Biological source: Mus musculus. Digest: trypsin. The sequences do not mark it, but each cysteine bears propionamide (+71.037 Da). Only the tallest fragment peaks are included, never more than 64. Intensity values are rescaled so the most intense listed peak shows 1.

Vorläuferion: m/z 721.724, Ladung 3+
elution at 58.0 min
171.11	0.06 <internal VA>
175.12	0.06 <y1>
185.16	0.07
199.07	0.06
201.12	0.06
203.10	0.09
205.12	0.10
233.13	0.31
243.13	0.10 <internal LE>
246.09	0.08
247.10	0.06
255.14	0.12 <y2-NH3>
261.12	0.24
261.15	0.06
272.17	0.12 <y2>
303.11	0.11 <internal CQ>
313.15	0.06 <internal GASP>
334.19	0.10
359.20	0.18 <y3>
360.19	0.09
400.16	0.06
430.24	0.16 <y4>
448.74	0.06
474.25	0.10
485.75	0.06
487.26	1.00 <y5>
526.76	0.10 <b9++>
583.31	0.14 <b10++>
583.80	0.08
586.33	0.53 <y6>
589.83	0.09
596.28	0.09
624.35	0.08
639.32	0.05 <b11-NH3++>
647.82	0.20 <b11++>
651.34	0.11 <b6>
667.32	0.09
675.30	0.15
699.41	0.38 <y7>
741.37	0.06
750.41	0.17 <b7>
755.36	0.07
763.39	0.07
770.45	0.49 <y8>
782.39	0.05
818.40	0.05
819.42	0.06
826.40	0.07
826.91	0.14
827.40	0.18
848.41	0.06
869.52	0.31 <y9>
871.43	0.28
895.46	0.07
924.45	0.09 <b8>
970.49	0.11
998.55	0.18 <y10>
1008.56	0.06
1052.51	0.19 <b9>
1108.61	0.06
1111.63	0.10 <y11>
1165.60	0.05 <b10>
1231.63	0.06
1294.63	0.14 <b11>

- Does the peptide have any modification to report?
  Negative.

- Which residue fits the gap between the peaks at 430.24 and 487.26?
  The spacing comes out at 57.02. That corresponds to glycine (G), residue mass 57.02.

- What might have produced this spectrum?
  {"LLHTADVCQLEVALVGASPR": "firm, 99%"}

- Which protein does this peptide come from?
  Glycosylated lysosomal membrane protein (Glmp, Q9JHJ3), residues 207 to 226.

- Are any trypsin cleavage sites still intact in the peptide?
  None present.